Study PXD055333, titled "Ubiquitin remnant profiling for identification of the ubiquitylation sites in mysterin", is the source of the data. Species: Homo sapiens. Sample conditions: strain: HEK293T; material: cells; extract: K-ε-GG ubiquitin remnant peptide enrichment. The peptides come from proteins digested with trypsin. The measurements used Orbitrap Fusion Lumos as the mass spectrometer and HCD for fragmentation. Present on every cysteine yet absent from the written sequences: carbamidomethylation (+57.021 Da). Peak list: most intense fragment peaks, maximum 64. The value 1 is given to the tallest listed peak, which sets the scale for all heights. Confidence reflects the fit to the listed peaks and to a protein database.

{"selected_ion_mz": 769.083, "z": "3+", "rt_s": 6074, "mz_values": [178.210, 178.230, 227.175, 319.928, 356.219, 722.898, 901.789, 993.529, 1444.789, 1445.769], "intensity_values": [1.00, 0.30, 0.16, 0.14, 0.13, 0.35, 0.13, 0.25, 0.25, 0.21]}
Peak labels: {"722.898": "y11 2+", "1444.789": "y11", "227.175": "b2", "356.219": "b3"}
Proposed peptide: ILEFQVMPQLLNYLK[+114.0429]ADR
Confidence: about even
Neutral mass: 2304.227 Da